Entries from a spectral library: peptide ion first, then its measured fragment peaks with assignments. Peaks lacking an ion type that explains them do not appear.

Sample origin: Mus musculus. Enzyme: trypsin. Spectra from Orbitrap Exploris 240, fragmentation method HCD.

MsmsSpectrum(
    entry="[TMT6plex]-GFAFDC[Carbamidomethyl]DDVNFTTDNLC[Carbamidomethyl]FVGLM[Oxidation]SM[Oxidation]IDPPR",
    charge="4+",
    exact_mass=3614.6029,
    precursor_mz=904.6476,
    msms=[
    (120.079,31,"F immonium"),
    (133.041,10,"C(cam) immonium"),
    (175.116,15,"y1"),
    (187.105,2,"int. DV-CO"),
    (214.115,2,"int. VN"),
    (215.099,1,"int. DV"),
    (217.079,2,"int. TD"),
    (230.073,3,"int. DN"),
    (230.166,4,"whole tag"),
    (234.120,4,"int. NF-CO"),
    (235.071,2,"int. M[Oxidation]S"),
    (262.114,4,"int. NF"),
    (263.098,3,"int. FD"),
    (272.167,3,"y2"),
    (274.118,1,"int. LC[Carbamidomethyl]"),
    (276.061,5,"int. DC[Carbamidomethyl]"),
    (280.106,3,"int. C[Carbamidomethyl]F-CO"),
    (287.187,3,"b1"),
    (304.160,2,"int. FVG"),
    (308.101,3,"int. C[Carbamidomethyl]F"),
    (331.119,2,"int. TDN"),
    (343.156,2,"int. DNL"),
    (345.150,2,"int. NFT-H2O"),
    (351.208,5,"y3-H2O"),
    (352.193,5,"y3-NH3"),
    (363.162,2,"int. NFT"),
    (369.219,100,"y3"),
    (391.086,11,"int. DC[Carbamidomethyl]D"),
    (406.259,2,"a2"),
    (417.210,2,"int. VGLM[Oxidation]"),
    (432.164,2,"int. TTDN"),
    (434.253,8,"b2"),
    (444.200,2,"int. TDNL"),
    (477.294,4,"a3"),
    (484.243,3,"y4"),
    (505.289,27,"b3"),
    (506.110,5,"int. DC[Carbamidomethyl]DD"),
    (597.323,2,"y5"),
    (624.359,5,"a4"),
    (652.355,27,"b4"),
    (680.358,2,"y6-CH4SO"),
    (744.357,1,"y6"),
    (767.380,40,"b5"),
    (831.387,5,"y7"),
    (899.411,2,"a6"),
    (914.424,5,"y8-CH4SO"),
    (927.409,3,"b6"),
    (978.419,2,"y8"),
    (1042.433,10,"b7"),
    (1084.527,13,"y10-CH4SO"),
    (1139.449,4,"b8-H2O"),
    (1148.529,5,"y10"),
    (1157.457,45,"b8"),
    (1183.593,2,"y11-CH4SO"),
    (1247.590,2,"y11"),
    (1256.522,8,"b9"),
    (1330.658,3,"y12-CH4SO"),
    (1342.572,2,"a10"),
    (1370.568,7,"b10"),
    (1490.693,2,"y13-CH4SO"),
    (1491.698,2,"y13-CH4SO isotope"),
    (1517.634,3,"b11")
]
)
Estimated confidence: 99%

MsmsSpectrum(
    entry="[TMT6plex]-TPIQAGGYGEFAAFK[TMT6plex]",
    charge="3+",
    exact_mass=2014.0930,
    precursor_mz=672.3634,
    msms=[
    (115.049,2,"int. GG"),
    (115.085,3,"int. AA-CO"),
    (120.079,88,"F immonium"),
    (136.074,100,"Y immonium"),
    (143.079,1,"int. AA"),
    (159.074,3,"int. GE-CO"),
    (183.146,3,"int. PI-CO"),
    (186.084,4,"int. AGG"),
    (187.068,16,"int. GE"),
    (191.115,12,"int. FA-CO"),
    (193.094,10,"int. GY-CO"),
    (200.100,2,"int. QA"),
    (211.141,1,"int. PI"),
    (219.109,10,"int. FA"),
    (221.089,11,"int. GY"),
    (230.166,25,"whole tag"),
    (249.119,3,"int. EF-CO"),
    (257.120,2,"int. QAG"),
    (277.114,4,"int. EF"),
    (278.109,5,"int. GGY"),
    (290.145,2,"int. FAA"),
    (303.218,4,"a1"),
    (314.141,1,"int. QAGG"),
    (316.124,2,"int. GEF-H2O"),
    (331.212,27,"b1"),
    (334.134,6,"int. GEF"),
    (335.129,3,"int. GGYG"),
    (339.197,4,"int. PIQ"),
    (350.129,6,"int. YGE"),
    (376.270,49,"y1"),
    (405.171,2,"int. GEFA"),
    (428.265,1,"b2"),
    (513.352,11,"a3"),
    (523.336,81,"y2"),
    (524.274,2,"int. PIQAGG"),
    (541.346,46,"b3"),
    (594.372,87,"y3"),
    (641.408,8,"a4"),
    (665.408,58,"y4"),
    (669.403,53,"b4"),
    (712.444,6,"a5"),
    (740.438,28,"b5"),
    (797.458,26,"b6"),
    (812.473,25,"y5"),
    (826.484,7,"a7"),
    (836.468,1,"b7-H2O"),
    (837.453,4,"b7-NH3"),
    (854.479,97,"b7"),
    (941.514,3,"y6"),
    (989.545,11,"a8"),
    (998.534,10,"y7"),
    (1000.522,1,"b8-NH3"),
    (1017.539,15,"b8"),
    (1074.559,15,"b9"),
    (1175.605,8,"a10"),
    (1203.600,25,"b10")
]
)
Estimated confidence: 99%

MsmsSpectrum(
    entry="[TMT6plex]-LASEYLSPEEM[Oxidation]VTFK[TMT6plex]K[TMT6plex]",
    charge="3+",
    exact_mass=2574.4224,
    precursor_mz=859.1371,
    msms=[
    (120.079,6,"F immonium"),
    (136.074,23,"Y immonium"),
    (159.074,3,"int. AS"),
    (199.105,9,"int. PE-CO"),
    (227.099,17,"int. PE"),
    (230.166,100,"whole tag"),
    (270.104,4,"int. ASE-H2O"),
    (288.114,4,"int. ASE"),
    (315.254,23,"a1"),
    (343.249,38,"b1"),
    (356.140,14,"int. PEE"),
    (367.265,4,"y2^2"),
    (376.269,30,"y1"),
    (380.140,9,"int. SEY"),
    (386.290,8,"a2"),
    (414.285,21,"b2"),
    (440.798,20,"y3^2"),
    (473.321,4,"a3"),
    (483.308,3,"b3-H2O"),
    (491.321,20,"y4^2"),
    (501.316,17,"b3"),
    (503.173,5,"int. PEEM[Oxidation]"),
    (540.854,10,"y5^2"),
    (602.361,12,"a4"),
    (612.346,7,"b4-H2O"),
    (630.356,83,"b4"),
    (646.893,9,"y7-CH4SO^2"),
    (678.891,3,"y7^2"),
    (733.518,19,"y2"),
    (759.938,37,"y9-CH4SO^2"),
    (765.423,14,"a5"),
    (791.935,4,"y9^2"),
    (793.416,84,"b5"),
    (837.803,37,"precursor-CH4SO^3"),
    (838.135,88,"precursor-CH4SO^3 isotope"),
    (878.504,8,"a6"),
    (880.587,20,"y3"),
    (906.498,63,"b6"),
    (965.537,5,"a7"),
    (975.516,10,"b7-H2O"),
    (981.632,40,"y4"),
    (993.529,59,"b7"),
    (1080.701,15,"y5"),
    (1163.736,15,"y6-CH4SO"),
    (1219.626,11,"b9"),
    (1292.777,6,"y7-CH4SO"),
    (1348.664,8,"b10"),
    (1421.816,5,"y8-CH4SO"),
    (1518.869,23,"y9-CH4SO"),
    (1605.897,13,"y10-CH4SO")
]
)
Estimated confidence: 99%

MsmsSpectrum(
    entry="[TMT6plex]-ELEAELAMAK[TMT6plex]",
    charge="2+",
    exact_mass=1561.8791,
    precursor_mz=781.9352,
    msms=[
    (201.083,4,"int. EA"),
    (215.136,3,"int. LE-CO"),
    (230.166,100,"whole tag"),
    (243.130,4,"int. LE"),
    (314.166,7,"int. LEA"),
    (331.213,22,"a1"),
    (359.207,53,"b1"),
    (376.270,38,"y1"),
    (385.202,2,"int. AELA"),
    (443.207,3,"int. LEAE"),
    (444.296,13,"a2"),
    (447.306,30,"y2"),
    (472.290,26,"b2"),
    (573.335,15,"a3"),
    (578.345,32,"y3"),
    (601.330,57,"b3"),
    (644.371,8,"a4"),
    (649.380,35,"y4"),
    (672.366,37,"b4"),
    (762.462,26,"y5"),
    (772.930,8,"precursor-H2O^2"),
    (773.412,22,"a5"),
    (801.406,86,"b5"),
    (886.493,6,"a6"),
    (891.503,13,"y6"),
    (896.472,2,"b6-H2O"),
    (914.487,49,"b6"),
    (962.538,23,"y7"),
    (967.513,3,"b7-H2O"),
    (985.524,57,"b7"),
    (1073.563,3,"y8-H2O"),
    (1091.579,13,"y8"),
    (1116.562,18,"b8"),
    (1187.597,9,"b9"),
    (1204.661,15,"y9")
]
)
Estimated confidence: 99%

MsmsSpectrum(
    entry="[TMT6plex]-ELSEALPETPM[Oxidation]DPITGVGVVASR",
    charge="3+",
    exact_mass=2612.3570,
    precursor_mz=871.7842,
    msms=[
    (158.090,2,"y1-NH3"),
    (171.110,2,"int. VA"),
    (175.116,8,"y1"),
    (181.094,3,"int. TP-H2O"),
    (183.146,6,"int. LP-CO"),
    (199.104,7,"int. TP"),
    (211.141,3,"int. LP"),
    (213.084,2,"int. DP"),
    (227.099,15,"int. PE"),
    (230.167,17,"whole tag"),
    (245.092,7,"int. PM[Oxidation]"),
    (262.147,2,"y2"),
    (312.187,3,"int. PIT"),
    (316.157,2,"y3-NH3"),
    (328.145,9,"int. PET"),
    (331.212,2,"a1"),
    (333.182,3,"y3"),
    (359.207,7,"b1"),
    (360.117,22,"int. PM[Oxidation]D"),
    (432.250,4,"y4"),
    (461.163,2,"int. TPM[Oxidation]D"),
    (472.290,8,"b2"),
    (528.306,2,"y11^2"),
    (531.318,3,"y5"),
    (559.319,7,"b3"),
    (588.337,14,"y6"),
    (660.365,4,"a4"),
    (670.351,7,"b4-H2O"),
    (675.861,4,"y14-CH4SO^2"),
    (687.405,5,"y7"),
    (688.360,45,"b4"),
    (707.858,5,"y14^2"),
    (731.400,13,"a5"),
    (741.386,3,"b5-H2O"),
    (744.422,18,"y8"),
    (759.395,100,"b5"),
    (845.469,31,"y9"),
    (854.470,4,"b6-H2O"),
    (958.551,5,"y10"),
    (1037.597,3,"y11-H2O"),
    (1055.603,75,"y11"),
    (1070.570,3,"a8"),
    (1098.570,8,"b8"),
    (1170.625,14,"y12"),
    (1199.622,4,"b9"),
    (1253.670,3,"y13-CH4SO"),
    (1350.714,13,"y14-CH4SO")
]
)
Estimated confidence: 99%

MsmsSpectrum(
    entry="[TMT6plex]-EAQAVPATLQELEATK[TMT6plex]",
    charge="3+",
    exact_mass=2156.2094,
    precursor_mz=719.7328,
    msms=[
    (141.100,4,"int. PA-CO"),
    (169.095,8,"int. PA"),
    (173.089,1,"int. AT"),
    (187.141,3,"int. TL-CO"),
    (197.125,2,"int. VP"),
    (215.136,5,"int. TL"),
    (225.120,2,"int. EL-H2O"),
    (230.110,2,"int. QE-CO"),
    (230.166,11,"whole tag"),
    (240.094,2,"int. QE-H2O"),
    (242.146,5,"int. LQ"),
    (243.130,3,"int. EL"),
    (252.130,18,"int. PAT-H2O"),
    (258.104,7,"int. QE"),
    (270.141,13,"int. PAT"),
    (343.193,2,"int. TLQ"),
    (353.177,1,"int. LQE-H2O"),
    (359.207,3,"b1"),
    (371.187,4,"int. LQE"),
    (376.270,17,"y1"),
    (383.223,2,"int. PATL"),
    (430.244,3,"b2"),
    (459.305,2,"y2-H2O"),
    (477.316,23,"y2"),
    (511.279,5,"int. PATLQ"),
    (530.306,2,"a3"),
    (530.342,4,"y3-H2O"),
    (548.352,27,"y3"),
    (558.300,21,"b3"),
    (601.341,7,"a4"),
    (629.336,64,"b4"),
    (640.319,4,"int. PATLQE"),
    (659.382,7,"y4-H2O"),
    (677.392,25,"y4"),
    (700.407,11,"a5"),
    (728.401,100,"b5"),
    (772.464,2,"y5-H2O"),
    (790.474,14,"y5"),
    (825.453,1,"b6"),
    (868.494,1,"a7"),
    (896.489,8,"b7"),
    (901.504,4,"y6-H2O"),
    (919.514,9,"y6"),
    (979.525,9,"b8-H2O"),
    (997.535,8,"b8"),
    (1029.560,2,"y7-H2O"),
    (1030.547,3,"y7-NH3"),
    (1047.570,5,"y7"),
    (1092.606,2,"b9-H2O"),
    (1110.616,3,"b9")
]
)
Estimated confidence: 99%